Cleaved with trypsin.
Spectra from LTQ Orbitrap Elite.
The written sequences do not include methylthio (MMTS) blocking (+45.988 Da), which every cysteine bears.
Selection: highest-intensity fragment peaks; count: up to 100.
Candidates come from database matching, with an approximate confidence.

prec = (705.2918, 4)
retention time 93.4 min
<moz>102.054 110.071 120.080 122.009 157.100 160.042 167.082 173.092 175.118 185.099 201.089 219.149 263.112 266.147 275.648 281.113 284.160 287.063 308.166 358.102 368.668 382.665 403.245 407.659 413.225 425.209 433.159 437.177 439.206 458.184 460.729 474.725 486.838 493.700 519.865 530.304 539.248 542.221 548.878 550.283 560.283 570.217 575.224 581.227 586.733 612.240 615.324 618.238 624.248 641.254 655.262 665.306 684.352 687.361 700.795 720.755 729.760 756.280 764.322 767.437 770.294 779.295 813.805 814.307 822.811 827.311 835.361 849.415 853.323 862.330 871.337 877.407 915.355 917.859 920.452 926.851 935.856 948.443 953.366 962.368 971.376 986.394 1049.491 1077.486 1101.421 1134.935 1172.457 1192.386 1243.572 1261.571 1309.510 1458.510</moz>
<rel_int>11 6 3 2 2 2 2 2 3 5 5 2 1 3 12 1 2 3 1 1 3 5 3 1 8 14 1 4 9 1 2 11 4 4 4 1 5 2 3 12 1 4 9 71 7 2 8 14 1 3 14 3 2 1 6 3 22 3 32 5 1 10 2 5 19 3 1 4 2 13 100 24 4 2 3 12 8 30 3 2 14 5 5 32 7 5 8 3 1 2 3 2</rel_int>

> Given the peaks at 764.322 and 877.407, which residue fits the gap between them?
Taking the difference yields 113.085, in agreement with leucine or isoleucine (L/I), residue mass 113.084.

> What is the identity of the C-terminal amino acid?
Arginine, i.e. R.

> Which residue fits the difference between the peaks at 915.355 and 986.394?
Gap: 71.039 | Match: alanine (A) | Residue mass: 71.037

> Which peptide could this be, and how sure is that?
FVRPDCIAEPSVCHADATCDHHTR (prob. 99%)

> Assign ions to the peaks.
- imm E, 102.054
- imm H, 110.071
- imm F, 120.080
- AT internal, 173.092
- y1, 175.118
- a2, 219.149
- PSV-18 internal, 266.147
- y4^2, 275.648
- PSV internal, 284.160
- CH internal, 287.063
- b5^2, 308.166
- CHA internal, 358.102
- b6^2, 382.665
- b3, 403.245
- y6^2, 407.659
- y3, 413.225
- PSVC internal, 433.159
- y11^3, 437.177
- b7^2, 439.206
- y7^2, 458.184
- b8^2, 474.725
- y12^3, 486.838
- y8^2, 493.700
- y13^3, 519.865
- b9^2, 539.248
- y14^3, 548.878
- y4, 550.283
- PSVCH internal, 570.217
- y15^3, 581.227
- y10^2, 586.733
- b5, 615.324
- PSVCHA internal, 641.254
- y11^2, 655.262
- y5, 665.306
- precursor-18^4, 700.795
- y12-18^2, 720.755
- y12^2, 729.760
- b6, 764.322
- y13-18^2, 770.294
- y13^2, 779.295
- y14-18^2, 813.805
- y6, 814.307
- y14^2, 822.811
- a7, 849.415
- y15-18^2, 862.330
- y15^2, 871.337
- b7, 877.407
- y7, 915.355
- a8, 920.452
- y16-18^2, 926.851
- y16^2, 935.856
- b8, 948.443
- y17-18^2, 962.368
- y17^2, 971.376
- y8, 986.394
- a9, 1049.491
- b9, 1077.486
- y9, 1101.421
- b20^2, 1134.935
- y10, 1172.457
- b11, 1261.571
- y11, 1309.510
- y12, 1458.510

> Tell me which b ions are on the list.
b3, b5, b6, b7, b8, b9, b11 and b20.